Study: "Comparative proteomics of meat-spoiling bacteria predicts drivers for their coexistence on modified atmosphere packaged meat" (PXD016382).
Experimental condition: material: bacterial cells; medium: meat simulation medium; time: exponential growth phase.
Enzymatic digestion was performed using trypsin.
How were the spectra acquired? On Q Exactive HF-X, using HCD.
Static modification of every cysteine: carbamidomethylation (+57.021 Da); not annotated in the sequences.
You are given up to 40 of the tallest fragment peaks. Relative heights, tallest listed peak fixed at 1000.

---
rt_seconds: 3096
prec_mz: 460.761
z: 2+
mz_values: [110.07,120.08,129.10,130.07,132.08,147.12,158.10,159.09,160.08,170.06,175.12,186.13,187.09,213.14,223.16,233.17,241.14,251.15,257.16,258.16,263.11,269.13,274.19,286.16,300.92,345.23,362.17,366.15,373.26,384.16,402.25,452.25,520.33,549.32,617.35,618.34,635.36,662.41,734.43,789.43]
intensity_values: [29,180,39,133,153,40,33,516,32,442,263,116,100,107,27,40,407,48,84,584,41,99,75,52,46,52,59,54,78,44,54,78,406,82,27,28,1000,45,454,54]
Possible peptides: {"WVDFVVR": "confident"}
Modified residues: none
Explained intensity: 64%
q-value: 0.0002
Species: Brochothrix thermosphacta
Fragment annotation:
imm(F): 120.08
y1-NH3: 158.10
imm(W): 159.09
y1: 175.12
y2-NH3: 257.16
a2: 258.16
int DF: 263.11
y2: 274.19
b2: 286.16
int VDF: 362.17
y3: 373.26
precursor-NH3^2: 452.25
y4: 520.33
y5-H2O: 617.35
y5-NH3: 618.34
y5: 635.36
y6: 734.43